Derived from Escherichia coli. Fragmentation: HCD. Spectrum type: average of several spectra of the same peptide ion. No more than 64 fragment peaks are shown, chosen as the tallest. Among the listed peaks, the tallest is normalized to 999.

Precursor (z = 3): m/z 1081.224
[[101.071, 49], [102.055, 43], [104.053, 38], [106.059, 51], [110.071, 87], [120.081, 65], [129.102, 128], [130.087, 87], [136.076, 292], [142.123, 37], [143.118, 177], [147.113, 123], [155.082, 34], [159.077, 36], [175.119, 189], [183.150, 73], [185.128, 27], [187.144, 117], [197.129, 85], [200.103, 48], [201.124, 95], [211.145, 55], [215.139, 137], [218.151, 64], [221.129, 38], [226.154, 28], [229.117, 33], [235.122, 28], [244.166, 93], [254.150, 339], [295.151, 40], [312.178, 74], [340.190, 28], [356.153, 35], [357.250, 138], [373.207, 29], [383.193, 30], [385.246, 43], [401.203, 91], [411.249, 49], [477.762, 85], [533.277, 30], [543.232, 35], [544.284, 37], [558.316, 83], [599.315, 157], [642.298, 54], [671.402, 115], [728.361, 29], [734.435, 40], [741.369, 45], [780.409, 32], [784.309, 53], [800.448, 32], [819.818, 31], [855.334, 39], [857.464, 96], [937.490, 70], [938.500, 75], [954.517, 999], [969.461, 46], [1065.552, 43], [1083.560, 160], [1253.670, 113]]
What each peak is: 175.12 (y1 +R) | 312.18 (y2 +H) | 411.25 (y3 +V) | 558.32 (y4 +F) | 671.40 (y5 +L) | 800.45 (y6 +E) | 857.46 (y7 +G) | 954.52 (y8 +P) | 477.76 (y8++) | 1083.56 (y9 +E) | 1253.67 (y11 +GL) | 295.15 (y2-NH3) | 937.49 (y8-NH3) | 1065.55 (y9-H2O) | 533.28 (y9-H2O++) | 155.08 (int. PG) | 159.08 (int. TG) | 187.14 (int. LT-CO) | 197.13 (int. VP) | 215.14 (int. LT) | 340.19 (int. LEP) | 385.25 (int. LTGL) | 401.20 (int. TGLE) | 544.28 (int. PGELF) | 102.06 (Imm-E) | 110.07 (Imm-H) | 120.08 (Imm-F) | 938.50 (y8-NH3 isotope)
Candidates:
1. FLWIGC(cam)SDSRVPAERLTGLEPGELFVHR (90%)
Mods: carbamidomethylation on C6
Chemical formula: C146H225N41O41S
Explained intensity: 53%
Bond coverage: 10 of 27
Protein: Carbonic anhydrase 2 (can, P61517)
Species: Escherichia coli